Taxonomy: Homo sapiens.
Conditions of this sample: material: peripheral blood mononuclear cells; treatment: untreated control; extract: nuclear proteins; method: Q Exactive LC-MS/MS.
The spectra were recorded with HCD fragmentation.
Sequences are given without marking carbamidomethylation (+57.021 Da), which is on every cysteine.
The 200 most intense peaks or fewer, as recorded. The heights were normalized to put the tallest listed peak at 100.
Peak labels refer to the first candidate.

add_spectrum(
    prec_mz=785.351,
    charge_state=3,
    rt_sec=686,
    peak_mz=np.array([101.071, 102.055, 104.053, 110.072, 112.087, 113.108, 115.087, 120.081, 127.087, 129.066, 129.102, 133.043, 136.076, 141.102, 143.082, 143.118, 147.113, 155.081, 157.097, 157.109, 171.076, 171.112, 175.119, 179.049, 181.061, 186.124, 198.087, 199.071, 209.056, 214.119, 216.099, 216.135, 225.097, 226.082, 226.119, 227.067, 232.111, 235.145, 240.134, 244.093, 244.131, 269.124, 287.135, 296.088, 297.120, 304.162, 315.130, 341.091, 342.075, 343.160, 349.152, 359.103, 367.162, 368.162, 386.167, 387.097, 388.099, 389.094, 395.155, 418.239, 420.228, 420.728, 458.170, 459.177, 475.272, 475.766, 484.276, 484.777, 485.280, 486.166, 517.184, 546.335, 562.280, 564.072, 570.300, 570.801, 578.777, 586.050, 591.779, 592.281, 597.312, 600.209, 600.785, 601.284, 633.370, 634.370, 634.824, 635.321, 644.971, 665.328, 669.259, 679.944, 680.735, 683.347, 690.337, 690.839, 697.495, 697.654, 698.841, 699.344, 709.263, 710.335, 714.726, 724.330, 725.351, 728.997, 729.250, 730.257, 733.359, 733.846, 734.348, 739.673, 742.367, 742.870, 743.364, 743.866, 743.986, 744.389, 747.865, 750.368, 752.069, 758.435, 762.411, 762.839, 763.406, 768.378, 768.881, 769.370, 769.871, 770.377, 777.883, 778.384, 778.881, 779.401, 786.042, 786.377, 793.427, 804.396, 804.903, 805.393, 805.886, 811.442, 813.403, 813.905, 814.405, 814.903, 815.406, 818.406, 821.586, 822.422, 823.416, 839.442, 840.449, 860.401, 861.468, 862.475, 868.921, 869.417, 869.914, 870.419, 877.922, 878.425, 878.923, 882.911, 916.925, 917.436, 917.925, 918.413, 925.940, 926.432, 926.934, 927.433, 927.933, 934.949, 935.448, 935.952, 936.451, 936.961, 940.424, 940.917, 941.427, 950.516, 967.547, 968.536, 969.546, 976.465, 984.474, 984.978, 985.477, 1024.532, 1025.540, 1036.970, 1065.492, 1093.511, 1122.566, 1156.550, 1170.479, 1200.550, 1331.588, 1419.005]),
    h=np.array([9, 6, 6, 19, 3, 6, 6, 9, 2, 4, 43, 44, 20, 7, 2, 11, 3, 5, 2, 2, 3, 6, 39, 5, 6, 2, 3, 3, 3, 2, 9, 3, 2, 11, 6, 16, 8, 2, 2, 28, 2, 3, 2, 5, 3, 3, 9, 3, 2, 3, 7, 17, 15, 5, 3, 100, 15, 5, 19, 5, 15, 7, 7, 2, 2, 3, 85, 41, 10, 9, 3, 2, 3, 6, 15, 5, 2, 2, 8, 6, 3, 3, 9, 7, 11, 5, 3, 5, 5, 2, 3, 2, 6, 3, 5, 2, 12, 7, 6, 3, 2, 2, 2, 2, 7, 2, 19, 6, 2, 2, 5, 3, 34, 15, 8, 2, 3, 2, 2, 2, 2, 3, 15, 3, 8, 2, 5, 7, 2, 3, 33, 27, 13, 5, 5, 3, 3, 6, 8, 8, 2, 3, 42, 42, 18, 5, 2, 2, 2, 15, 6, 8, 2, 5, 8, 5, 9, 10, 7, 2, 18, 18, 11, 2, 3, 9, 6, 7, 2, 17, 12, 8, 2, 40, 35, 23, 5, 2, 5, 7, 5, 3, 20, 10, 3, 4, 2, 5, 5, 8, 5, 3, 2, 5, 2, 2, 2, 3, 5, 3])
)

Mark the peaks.
mz,ion
101.071,Q immonium
102.055,E immonium
112.087,R-NH3 immonium
115.087,internal-AA-CO
127.087,internal-GP-CO
133.043,C(cam) immonium
143.082,internal-AA
155.081,internal-GP
157.109,y1-H2O
175.119,y1
186.124,internal-VN-CO
198.087,internal-SQ-H2O
199.071,a2
209.056,b2-H2O
214.119,internal-VN
216.099,internal-SQ
216.135,internal-DK-CO
226.082,internal-NE-H2O
226.119,internal-PQ
227.067,b2
244.093,internal-NE
244.131,internal-DK
287.135,y2-NH3
297.120,internal-NEA-H2O
304.162,y2
315.130,internal-NEA
343.160,internal-VNE
359.103,a3
386.167,internal-NEAA
387.097,b3
388.099,b3 M+1
420.228,y7^2+
420.728,y7^2+ M+1
458.170,a4
459.177,a4 M+1
475.272,y8-H2O^2+
475.766,y8-NH3^2+
484.276,y8^2+
484.777,y8^2+ M+1
485.280,y8^2+ M+2
486.166,b4
570.300,y10^2+
570.801,y10^2+ M+1
597.312,y5-NH3
600.209,b5
634.824,y11^2+
690.337,y12-NH3^2+
690.839,y12-NH3^2+ M+1
729.250,b6
730.257,b6 M+1
733.359,y13-H2O^2+
742.367,y13^2+
742.870,y13^2+ M+1
768.881,y14-H2O^2+
769.370,y14-NH3^2+
769.871,y14-NH3^2+ M+1
770.377,y14-NH3^2+ M+2
777.883,y14^2+
778.384,y14^2+ M+1
778.881,y14^2+ M+2
804.396,y15-H2O^2+
804.903,y15-H2O^2+ M+1
813.403,y15^2+
813.905,y15^2+ M+1
814.405,y15^2+ M+2
814.903,y15^2+ M+3
822.422,y7-NH3
839.442,y7
840.449,y7 M+1
868.921,y16-H2O^2+
869.417,y16-H2O^2+ M+1
869.914,y16-H2O^2+ M+2
870.419,y16-H2O^2+ M+3
877.922,y16^2+
878.425,y16^2+ M+1
878.923,y16^2+ M+2
925.940,y17-H2O^2+
926.432,y17-NH3^2+
926.934,y17-NH3^2+ M+1
927.433,y17-NH3^2+ M+2
927.933,y17-NH3^2+ M+3
934.949,y17^2+
935.448,y17^2+ M+1
935.952,y17^2+ M+2
936.451,y17^2+ M+3
950.516,y8-NH3
967.547,y8
984.474,y18^2+
1122.566,y10-NH3

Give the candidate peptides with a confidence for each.
- (-17.03)-QDCVNEAASQEGDKPQGPRER (confident)